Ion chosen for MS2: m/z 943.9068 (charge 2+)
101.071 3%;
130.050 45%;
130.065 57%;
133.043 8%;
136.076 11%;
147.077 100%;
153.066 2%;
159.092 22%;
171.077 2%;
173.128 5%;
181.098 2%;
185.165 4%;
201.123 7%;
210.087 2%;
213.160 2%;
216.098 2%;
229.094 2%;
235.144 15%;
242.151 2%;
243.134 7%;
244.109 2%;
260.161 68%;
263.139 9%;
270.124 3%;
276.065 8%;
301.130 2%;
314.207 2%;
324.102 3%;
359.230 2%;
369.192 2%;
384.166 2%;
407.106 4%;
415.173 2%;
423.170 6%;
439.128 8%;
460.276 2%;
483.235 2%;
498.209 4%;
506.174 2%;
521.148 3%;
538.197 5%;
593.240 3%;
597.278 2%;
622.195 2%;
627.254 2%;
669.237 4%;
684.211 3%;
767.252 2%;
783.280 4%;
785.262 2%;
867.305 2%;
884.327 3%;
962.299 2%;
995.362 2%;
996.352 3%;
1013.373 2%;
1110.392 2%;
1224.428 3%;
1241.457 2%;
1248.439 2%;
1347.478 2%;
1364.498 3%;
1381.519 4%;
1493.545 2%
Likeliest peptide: VYC[Carbamidomethyl]DMNTENGGWTVIQ (confident)
Bonds covered: 12 of 15; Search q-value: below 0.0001; Source protein: Fibrinogen beta chain (FGB, P02675); Position in protein: 268-283; Precursor neutral mass: 1885.799 Da; Order not shown by the fragments: V1-Y2, N9-G11
Peaks accounted for: 147.077 -> y1+ | 260.161 -> y2+ | 130.050 -> y1-NH3+ | 159.092 -> immonium W | 235.144 -> a2+ | 136.076 -> immonium Y | 263.139 -> b2+ | 439.128 -> int YC[Carbamidomethyl]D | 133.043 -> immonium C(cam) | 276.065 -> int C[Carbamidomethyl]D | 201.123 -> int TV | 243.134 -> y2-NH3+ | 423.170 -> b3+ | 538.197 -> b4+ | 173.128 -> int TV-CO | 783.280 -> b6+ | 185.165 -> int VI-CO | 669.237 -> b5+ | 407.106 -> int C[Carbamidomethyl]DM | 521.148 -> int C[Carbamidomethyl]DMN | 996.352 -> b8-NH3+ | 884.327 -> b7+ | 1224.428 -> b11-NH3+ | 324.102 -> int YC[Carbamidomethyl] | 101.071 -> immonium Q | 229.094 -> int NGG | 1013.373 -> b8+ | 216.098 -> int NT | 1241.457 -> b11+ | 415.173 -> int NGGW | 213.160 -> int VI | 995.362 -> b8-H2O+ | 242.151 -> y2-H2O+ | 314.207 -> int TVI | 867.305 -> b7-NH3+ | 460.276 -> y4+ | 244.109 -> int GW | 1110.392 -> b9-NH3+ | 359.230 -> y3+ | 301.130 -> int GGW

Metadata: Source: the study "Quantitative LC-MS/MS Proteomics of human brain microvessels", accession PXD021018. Origin (species): Homo sapiens. Conditions of this sample: material: brain microvessels; extract: tryptic peptides (FASP). Enzymatic digestion was performed using trypsin. Run on Q Exactive HF, fragmented with HCD.